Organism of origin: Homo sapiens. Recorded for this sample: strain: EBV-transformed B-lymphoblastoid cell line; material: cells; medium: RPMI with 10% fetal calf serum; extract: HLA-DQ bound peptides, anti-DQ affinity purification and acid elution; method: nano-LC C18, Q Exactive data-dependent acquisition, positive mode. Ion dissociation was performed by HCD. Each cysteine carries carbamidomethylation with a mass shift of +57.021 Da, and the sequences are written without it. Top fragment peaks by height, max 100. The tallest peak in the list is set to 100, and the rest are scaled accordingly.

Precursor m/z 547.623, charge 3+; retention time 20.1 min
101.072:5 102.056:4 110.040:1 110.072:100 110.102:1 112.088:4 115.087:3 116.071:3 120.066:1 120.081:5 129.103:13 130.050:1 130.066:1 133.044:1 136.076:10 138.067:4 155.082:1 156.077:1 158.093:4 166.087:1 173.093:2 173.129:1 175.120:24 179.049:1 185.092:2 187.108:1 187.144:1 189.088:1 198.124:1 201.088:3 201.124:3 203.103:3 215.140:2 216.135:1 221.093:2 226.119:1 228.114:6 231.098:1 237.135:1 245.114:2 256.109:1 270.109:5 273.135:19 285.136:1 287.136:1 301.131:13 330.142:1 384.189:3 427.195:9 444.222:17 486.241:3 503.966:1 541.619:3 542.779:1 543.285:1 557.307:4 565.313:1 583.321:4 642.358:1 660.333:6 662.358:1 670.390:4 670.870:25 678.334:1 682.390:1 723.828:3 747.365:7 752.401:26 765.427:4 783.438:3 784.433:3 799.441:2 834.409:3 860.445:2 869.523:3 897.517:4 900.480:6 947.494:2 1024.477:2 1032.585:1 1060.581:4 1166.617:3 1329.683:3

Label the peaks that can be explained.
175.120 -> y1 | 444.222 -> y4 | 557.307 -> y5 | 670.390 -> y6 | 799.441 -> y7 | 900.480 -> y8 | 642.358 -> y11++ | 670.870 -> y12++ | 752.401 -> y13++ | 301.131 -> b2 | 486.241 -> b8++ | 542.779 -> b9++ | 158.093 -> y1-NH3 | 330.142 -> y3-NH3 | 427.195 -> y4-NH3 | 662.358 -> y12-NH3++ | 273.135 -> a2 | 541.619 -> parent-H2O+++ | 155.082 -> PG internal | 203.103 -> TE-CO internal | 221.093 -> YG internal | 231.098 -> TE internal | 270.109 -> PGD internal | 101.072 -> immonium Q | 102.056 -> immonium E | 110.072 -> immonium H | 112.088 -> immonium R-NH3 | 136.076 -> immonium Y | 543.285 -> b9++ isotope

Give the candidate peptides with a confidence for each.
HYGVQRTELLPGDR [near certain, 99%]

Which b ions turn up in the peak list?
b2, b8 and b9.

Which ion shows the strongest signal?
Peak at m/z 110.072, assigned immonium H: the immonium ion of histidine.

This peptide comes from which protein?
Insulin-like growth factor-binding protein 7 (IGFBP7, Q16270), residues 200 to 213.

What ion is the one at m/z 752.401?
The peak at m/z 752.401 belongs to y13++, i.e. the last 13 residues (YGVQRTELLPGDR), charge 2+.